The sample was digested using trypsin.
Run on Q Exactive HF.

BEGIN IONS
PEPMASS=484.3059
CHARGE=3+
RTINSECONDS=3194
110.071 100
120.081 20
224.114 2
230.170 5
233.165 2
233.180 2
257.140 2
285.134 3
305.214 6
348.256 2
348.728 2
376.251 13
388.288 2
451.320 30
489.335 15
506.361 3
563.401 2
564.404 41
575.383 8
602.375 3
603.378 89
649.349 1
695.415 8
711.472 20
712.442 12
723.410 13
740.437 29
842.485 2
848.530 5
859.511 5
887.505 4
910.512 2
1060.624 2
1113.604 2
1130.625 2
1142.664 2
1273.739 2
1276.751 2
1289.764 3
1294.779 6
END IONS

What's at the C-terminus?
Lysine, written K.

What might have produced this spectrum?
[+304.2071]-ALNHFLK[+304.2071] (confidence 99%)

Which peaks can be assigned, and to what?
110.071,immonium H
120.081,immonium F
257.140,internal-HF-CO
285.134,internal-HF
305.214,intact tag
348.256,a1
376.251,b1
451.320,y1
489.335,b2
564.404,y2
575.383,a3
603.378,b3
711.472,y3
712.442,a4
723.410,b4-NH3
740.437,b4
848.530,y4
859.511,a5
887.505,b5